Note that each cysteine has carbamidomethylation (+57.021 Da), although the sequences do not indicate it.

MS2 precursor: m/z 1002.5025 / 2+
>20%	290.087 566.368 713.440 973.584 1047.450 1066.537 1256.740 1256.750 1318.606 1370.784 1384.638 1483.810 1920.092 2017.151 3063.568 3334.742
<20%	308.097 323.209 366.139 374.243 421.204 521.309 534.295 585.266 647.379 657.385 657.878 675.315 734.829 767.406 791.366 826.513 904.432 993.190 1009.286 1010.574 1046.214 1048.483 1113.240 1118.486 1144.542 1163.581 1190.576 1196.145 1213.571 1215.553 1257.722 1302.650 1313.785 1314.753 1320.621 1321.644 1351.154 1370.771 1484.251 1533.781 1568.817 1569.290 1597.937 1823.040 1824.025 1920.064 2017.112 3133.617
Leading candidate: FIIFVGNM[Oxidation]PYSATADTIK (0.90)
Modifications: oxidation on M8; Elemental formula: C93H142N20O27S; Precursor mass error: -8.5 ppm; Backbone bonds with an ion: 5 of 17; Species: Sordaria macrospora; Order taken from the database: F1-I3, G6-N7, P9-K18
Identified fragments:
  374.243 b_3
  521.309 b_4
  1066.537 y_10
  1213.571 y_11
  1384.638 y_13

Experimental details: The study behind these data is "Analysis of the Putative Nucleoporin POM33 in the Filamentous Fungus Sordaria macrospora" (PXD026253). The sample was sourced from Sordaria macrospora. enzyme=trypsin. The instrument used was Q Exactive HF. Fragments with a clear isotope pattern were recalculated as singly charged ions.